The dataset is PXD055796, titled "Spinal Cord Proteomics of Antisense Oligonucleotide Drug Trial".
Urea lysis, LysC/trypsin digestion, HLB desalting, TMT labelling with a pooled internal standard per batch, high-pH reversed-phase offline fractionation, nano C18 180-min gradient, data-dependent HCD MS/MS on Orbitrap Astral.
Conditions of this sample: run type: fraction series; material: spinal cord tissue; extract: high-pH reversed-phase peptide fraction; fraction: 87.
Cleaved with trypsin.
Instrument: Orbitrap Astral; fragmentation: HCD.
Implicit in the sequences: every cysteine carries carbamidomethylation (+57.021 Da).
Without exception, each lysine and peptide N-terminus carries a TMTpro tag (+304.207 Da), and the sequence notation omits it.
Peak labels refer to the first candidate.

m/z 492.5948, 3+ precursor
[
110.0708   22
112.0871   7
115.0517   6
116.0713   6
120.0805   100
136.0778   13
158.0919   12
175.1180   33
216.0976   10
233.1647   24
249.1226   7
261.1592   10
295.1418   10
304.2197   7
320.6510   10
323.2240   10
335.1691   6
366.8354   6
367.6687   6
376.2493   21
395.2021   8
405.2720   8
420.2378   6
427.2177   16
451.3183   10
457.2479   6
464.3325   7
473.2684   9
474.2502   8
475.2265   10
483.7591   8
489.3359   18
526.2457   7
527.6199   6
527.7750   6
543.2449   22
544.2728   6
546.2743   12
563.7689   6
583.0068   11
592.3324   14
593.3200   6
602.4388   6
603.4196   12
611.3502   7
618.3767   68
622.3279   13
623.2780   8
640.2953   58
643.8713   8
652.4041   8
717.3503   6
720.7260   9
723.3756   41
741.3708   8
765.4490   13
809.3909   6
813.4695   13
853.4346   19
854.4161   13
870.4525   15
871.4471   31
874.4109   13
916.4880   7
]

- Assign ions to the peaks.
  175.12: y1+ +R, 543.24: y4+ +ACH, 640.30: y5+ +P, 320.65: y5++, 376.25: b1+ +A, 489.34: b2+ +L, 618.38: b3+ +E, 765.45: b4+ +F, 158.09: y1-NH3+, 623.28: y5-NH3+, 110.07: immonium H, 112.09: immonium R-NH3, 120.08: immonium F

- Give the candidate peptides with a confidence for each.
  {"ALEFAPACHR": 0.99}

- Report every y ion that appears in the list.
  y1, y4 and y5.

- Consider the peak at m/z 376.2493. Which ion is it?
  For m/z 376.2493, the assignment is b1+: the first residue (A), charge 1+.

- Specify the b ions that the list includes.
  b1, b2, b3 and b4.